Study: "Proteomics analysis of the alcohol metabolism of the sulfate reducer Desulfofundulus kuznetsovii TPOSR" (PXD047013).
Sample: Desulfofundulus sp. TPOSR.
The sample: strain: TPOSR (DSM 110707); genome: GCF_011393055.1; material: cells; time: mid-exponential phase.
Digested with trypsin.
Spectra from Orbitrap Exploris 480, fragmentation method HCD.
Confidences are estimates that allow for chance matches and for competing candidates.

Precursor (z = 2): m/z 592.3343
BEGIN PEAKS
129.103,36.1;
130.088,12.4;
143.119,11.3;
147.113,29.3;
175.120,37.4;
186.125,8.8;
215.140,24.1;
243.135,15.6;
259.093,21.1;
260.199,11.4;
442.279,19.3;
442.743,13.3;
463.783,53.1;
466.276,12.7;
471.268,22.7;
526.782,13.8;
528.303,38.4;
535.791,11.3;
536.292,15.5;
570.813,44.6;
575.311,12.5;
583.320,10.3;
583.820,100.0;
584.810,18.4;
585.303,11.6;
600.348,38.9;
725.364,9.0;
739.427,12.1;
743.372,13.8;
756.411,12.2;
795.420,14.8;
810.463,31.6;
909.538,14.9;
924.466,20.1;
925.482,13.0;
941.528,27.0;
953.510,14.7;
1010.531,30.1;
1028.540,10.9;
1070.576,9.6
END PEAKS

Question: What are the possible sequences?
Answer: IEGKDHMLIK
Certainty: 99%

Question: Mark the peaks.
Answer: y1 = 147.113 | y2 = 260.199 | y6 = 756.411 | y8 = 941.528 | y8²⁺ = 471.268 | y9 = 1070.576 | y9²⁺ = 535.791 | b2 = 243.135 | b8 = 924.466 | y1-H2O = 129.103 | y1-NH3 = 130.088 | y9-H2O²⁺ = 526.782 | a2 = 215.140 | precursor-NH3²⁺ = 583.820

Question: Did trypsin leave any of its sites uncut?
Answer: 1 (after K4).

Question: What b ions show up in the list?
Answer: b2 and b8.